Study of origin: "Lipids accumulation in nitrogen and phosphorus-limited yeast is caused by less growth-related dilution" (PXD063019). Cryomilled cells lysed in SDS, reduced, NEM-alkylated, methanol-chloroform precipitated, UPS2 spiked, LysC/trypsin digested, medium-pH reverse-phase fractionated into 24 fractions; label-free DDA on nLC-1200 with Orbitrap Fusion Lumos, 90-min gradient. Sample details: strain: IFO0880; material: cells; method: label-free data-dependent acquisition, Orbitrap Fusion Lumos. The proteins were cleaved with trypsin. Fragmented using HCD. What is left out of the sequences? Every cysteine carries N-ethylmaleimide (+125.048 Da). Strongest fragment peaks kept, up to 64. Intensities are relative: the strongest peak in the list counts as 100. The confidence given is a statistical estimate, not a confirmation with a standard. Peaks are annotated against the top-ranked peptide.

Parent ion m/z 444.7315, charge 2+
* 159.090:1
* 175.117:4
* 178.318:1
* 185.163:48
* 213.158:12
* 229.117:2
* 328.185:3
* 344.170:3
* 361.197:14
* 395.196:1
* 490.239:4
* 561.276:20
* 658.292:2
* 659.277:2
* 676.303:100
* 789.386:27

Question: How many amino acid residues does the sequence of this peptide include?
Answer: The peptide is 7 residues long.

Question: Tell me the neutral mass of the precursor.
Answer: 887.448 Da, obtained as 2 × (m/z − 1.00728).

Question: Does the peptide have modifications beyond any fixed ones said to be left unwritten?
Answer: The answer is no.

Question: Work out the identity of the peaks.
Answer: W immonium 159.090, y1 175.117, a2 185.163, b2 213.158, internal LD 229.117, b3 328.185, y2-NH3 344.170, y2 361.197, y6²⁺ 395.196, y3 490.239, y4 561.276, y5-H2O 658.292, y5-NH3 659.277, y5 676.303, y6 789.386

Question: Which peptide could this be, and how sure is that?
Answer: VLDAEWR
Assignment confidence: near certain, 99%

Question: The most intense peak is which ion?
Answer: m/z 676.303 is identified as y5, representing the last 5 residues (DAEWR), charge 1+.

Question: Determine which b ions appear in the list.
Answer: b2 and b3.

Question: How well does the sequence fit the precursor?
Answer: The m/z calculates to 444.7323, so the error is -1.9 ppm.

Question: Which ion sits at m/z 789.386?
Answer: The peak at m/z 789.386 is y6: the last 6 residues (LDAEWR), charge 1+.